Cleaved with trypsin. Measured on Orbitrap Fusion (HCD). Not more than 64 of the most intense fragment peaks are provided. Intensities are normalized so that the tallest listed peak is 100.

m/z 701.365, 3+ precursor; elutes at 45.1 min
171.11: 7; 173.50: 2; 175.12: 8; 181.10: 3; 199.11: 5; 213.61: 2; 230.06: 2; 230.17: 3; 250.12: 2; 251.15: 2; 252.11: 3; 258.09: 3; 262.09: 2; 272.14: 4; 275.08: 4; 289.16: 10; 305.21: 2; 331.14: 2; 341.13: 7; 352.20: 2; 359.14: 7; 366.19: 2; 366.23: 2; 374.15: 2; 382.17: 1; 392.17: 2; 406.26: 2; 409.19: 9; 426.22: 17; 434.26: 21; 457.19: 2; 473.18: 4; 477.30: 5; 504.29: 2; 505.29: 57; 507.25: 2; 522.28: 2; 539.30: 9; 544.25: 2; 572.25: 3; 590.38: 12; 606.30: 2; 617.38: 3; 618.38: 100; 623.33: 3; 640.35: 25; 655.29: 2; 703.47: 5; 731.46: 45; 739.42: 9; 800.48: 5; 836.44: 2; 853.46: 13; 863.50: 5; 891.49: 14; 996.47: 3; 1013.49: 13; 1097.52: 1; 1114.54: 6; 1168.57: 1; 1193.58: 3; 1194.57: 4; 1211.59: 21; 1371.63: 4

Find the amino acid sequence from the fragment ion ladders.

The precursor's neutral mass is 2101.073 Da, given m/z 701.365 and charge 3+.

The y series is read from the C-terminus and starts from water plus a proton (19.018):
y1 175.12: +156.10 = R
y2 289.16: +114.04 = N
y3 426.22: +137.06 = H
y4 539.30: +113.08 = L/I
y5 640.35: +101.05 = T
y6 739.42: +99.07 = V
y7 853.46: +114.04 = N
y8 1013.49: +160.03 = C(+57.02)
y9 1114.54: +101.05 = T
y10 1211.59: +97.05 = P
y11 1371.63: +160.04 = C(+57.02)
From the final y ion to the full peptide (MH+): 730.45 = a gap of unknown composition

b series, read from the N-terminus, starting from a proton (1.007):
b1 434.26: +433.25 = E with the terminal +304.21
b2 505.29: +71.03 = A
b3 618.38: +113.09 = L/I
b4 731.46: +113.08 = L/I
b5 891.49: +160.03 = C(+57.02)

For the matched peptide, (+304.21)-EALIC(+57.02)PTC(+57.02)NVTIHNR, the calculated mass is 2101.073 Da. Caveat: nothing in these steps tells L from I.

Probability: 0.99
Ion assignments: 171.11: internal PT-CO, 175.12: y1, 181.10: internal PT-H2O, 199.11: internal PT, 213.61: y3^2, 251.15: internal IH, 252.11: internal HN, 258.09: internal C(+57.02)P, 262.09: internal TC(+57.02), 272.14: y2-NH3, 275.08: internal C(+57.02)N, 289.16: y2, 305.21: cleaved tag, 341.13: internal C(+57.02)PT-H2O, 352.20: internal TIH, 359.14: internal C(+57.02)PT, 374.15: internal C(+57.02)NV, 406.26: a1, 409.19: y3-NH3, 426.22: y3, 434.26: b1, 473.18: internal PTC(+57.02)N, 477.30: a2, 505.29: b2, 507.25: y8^2, 522.28: y4-NH3, 539.30: y4, 572.25: internal PTC(+57.02)NV, 590.38: a3, 606.30: y10^2, 618.38: b3, 623.33: y5-NH3, 640.35: y5, 703.47: a4, 731.46: b4, 739.42: y6, 836.44: y7-NH3, 853.46: y7, 863.50: a5, 891.49: b5, 996.47: y8-NH3, 1013.49: y8, 1097.52: y9-NH3, 1114.54: y9, 1193.58: y10-H2O, 1194.57: y10-NH3, 1211.59: y10, 1371.63: y11